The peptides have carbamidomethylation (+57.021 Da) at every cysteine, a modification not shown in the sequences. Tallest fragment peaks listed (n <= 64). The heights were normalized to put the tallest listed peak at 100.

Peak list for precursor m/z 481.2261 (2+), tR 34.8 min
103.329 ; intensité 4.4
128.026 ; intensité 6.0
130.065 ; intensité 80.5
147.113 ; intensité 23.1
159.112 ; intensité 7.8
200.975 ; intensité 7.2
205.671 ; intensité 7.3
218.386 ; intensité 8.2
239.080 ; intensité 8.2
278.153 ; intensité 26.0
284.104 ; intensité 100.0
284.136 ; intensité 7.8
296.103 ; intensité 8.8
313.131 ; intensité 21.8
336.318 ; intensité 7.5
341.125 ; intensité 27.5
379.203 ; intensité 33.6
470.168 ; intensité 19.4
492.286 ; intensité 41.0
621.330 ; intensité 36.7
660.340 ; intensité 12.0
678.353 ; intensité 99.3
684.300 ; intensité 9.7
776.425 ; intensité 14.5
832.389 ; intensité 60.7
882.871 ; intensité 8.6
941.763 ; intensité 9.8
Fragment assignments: 147.113 is y1, 278.153 is y2, 379.203 is y3, 492.286 is y4, 621.330 is y5, 678.353 is y6, 284.104 is b2, 341.125 is b3, 470.168 is b4, 684.300 is b6, 660.340 is y6-H2O, 313.131 is a3
Call: WN[-17.0265]GELTMK
Reliability: favoured, 70%
Alternatives: nothing close

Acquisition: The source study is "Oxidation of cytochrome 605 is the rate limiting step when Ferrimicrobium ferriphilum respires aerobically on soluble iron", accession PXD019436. Species of origin: Ferrimicrobium acidiphilum DSM 19497. Conditions of this sample: strain: DSM 19497; material: cells. Cleaved with trypsin. The mass spectrometer used was Orbitrap Fusion, with HCD as the fragmentation method.